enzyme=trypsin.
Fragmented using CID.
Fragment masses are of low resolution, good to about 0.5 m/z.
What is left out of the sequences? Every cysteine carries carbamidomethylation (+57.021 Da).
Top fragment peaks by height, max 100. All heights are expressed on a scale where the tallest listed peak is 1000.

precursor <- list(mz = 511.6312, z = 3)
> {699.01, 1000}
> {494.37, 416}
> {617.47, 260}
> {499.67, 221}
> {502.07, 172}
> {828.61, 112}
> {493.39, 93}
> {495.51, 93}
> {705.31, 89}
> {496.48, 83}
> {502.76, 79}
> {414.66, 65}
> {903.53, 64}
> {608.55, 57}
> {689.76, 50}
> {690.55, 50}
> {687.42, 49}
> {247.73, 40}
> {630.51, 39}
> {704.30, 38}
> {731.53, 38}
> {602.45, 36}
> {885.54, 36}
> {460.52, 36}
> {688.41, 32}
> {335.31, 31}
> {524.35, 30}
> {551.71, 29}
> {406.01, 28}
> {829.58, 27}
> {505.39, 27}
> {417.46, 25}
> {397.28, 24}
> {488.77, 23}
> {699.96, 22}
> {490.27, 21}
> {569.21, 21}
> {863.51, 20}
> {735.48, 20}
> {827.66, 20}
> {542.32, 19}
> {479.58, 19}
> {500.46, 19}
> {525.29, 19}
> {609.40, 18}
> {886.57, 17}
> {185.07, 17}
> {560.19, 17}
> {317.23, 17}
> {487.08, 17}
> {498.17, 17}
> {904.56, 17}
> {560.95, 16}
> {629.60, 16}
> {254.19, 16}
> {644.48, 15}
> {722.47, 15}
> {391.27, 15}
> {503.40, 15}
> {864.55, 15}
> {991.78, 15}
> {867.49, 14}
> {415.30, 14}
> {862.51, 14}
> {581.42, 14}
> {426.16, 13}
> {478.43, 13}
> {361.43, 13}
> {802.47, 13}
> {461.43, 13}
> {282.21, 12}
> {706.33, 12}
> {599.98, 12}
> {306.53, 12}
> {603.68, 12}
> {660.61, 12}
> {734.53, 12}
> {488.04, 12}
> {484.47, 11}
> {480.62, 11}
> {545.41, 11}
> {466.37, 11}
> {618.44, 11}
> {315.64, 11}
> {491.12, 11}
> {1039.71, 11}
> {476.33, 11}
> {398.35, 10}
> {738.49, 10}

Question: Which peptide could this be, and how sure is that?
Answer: K[+8.0142]YNQYPTK[+8.0142]PVIR[+10.0083]
Chance of being right: 99%

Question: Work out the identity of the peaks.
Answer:
699.01  y11(2+)
494.37  y4
617.47  y10(2+)
828.61  y7
495.51  y4+i
705.31  b5
903.53  b7
608.55  y10-H2O(2+)
687.42  b5-H2O
247.73  y4(2+)
630.51  y5
731.53  y6
885.54  b7-H2O
524.35  b4-H2O
829.58  y7+i
886.57  b7-H2O+i
904.56  b7+i
706.33  b5+i